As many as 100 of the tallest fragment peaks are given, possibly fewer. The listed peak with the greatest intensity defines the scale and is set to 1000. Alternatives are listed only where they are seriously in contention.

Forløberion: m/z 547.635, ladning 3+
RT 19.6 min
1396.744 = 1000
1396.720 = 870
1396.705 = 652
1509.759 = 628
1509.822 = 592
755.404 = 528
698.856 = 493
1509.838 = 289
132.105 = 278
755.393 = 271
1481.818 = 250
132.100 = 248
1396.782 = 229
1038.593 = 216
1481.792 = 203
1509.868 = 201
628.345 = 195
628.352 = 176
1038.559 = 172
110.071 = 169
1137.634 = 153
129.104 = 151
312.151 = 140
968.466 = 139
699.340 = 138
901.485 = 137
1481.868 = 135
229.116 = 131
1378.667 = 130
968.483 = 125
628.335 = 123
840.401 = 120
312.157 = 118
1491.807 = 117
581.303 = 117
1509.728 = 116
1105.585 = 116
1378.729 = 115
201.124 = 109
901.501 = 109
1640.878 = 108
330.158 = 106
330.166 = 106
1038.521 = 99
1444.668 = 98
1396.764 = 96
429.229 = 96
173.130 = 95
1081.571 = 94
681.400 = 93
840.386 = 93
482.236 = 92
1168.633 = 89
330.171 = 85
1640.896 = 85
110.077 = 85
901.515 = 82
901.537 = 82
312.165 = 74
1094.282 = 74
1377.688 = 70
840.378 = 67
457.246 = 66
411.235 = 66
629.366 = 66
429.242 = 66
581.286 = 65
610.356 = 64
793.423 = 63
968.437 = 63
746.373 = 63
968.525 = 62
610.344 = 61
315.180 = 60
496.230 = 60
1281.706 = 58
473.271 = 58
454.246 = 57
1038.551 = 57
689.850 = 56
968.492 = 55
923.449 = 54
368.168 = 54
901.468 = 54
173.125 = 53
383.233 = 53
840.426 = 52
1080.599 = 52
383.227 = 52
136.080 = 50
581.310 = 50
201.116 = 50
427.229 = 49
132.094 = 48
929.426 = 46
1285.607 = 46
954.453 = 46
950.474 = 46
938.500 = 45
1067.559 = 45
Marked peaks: 132.10: y1, 427.23: y8 2+, 229.12: b2, 330.17: b3, 429.23: b4, 901.50: b9, 1038.56: b10, 1137.63: b11, 1281.71: b13, 1396.71: b14, 698.86: b14 2+, 1509.82: b15, 755.40: b15 2+, 312.16: b3-H2O, 411.24: b4-H2O, 1378.67: b14-H2O, 689.85: b14-H2O 2+, 1491.81: b15-H2O, 746.37: b15-H2O 2+, 201.12: a2, 1481.79: a15, 1640.88: precursor, 110.07: Imm-H
Rank 1: LDTVKGSSLHVGSDLL
Estimated probability: 99%
Formula: C71H121N19O25; Calculated monoisotopic mass: 1639.8781 Da; Intensity explained: 32%; Backbone bonds with an ion: 10 of 15; From protein: Plexin-B2 (PLXNB2, O15031); Residues: 692-707; Residues the ladder does not order: L1-D2, K5-S8, G12-S13

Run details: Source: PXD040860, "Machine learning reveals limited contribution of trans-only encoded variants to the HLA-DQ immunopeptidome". organism=Homo sapiens. Sample conditions: run type: fraction series; strain: IHW09013; material: HLA-homozygous B lymphoblastoid cells; medium: RPMI with 15% fetal bovine serum and sodium pyruvate; extract: HLA-DQ-bound peptides (SPVL3 antibody affinity eluate); fraction: RP-HPLC fraction 21. Undigested sample; no protease applied. Instrument = TripleTOF 5600.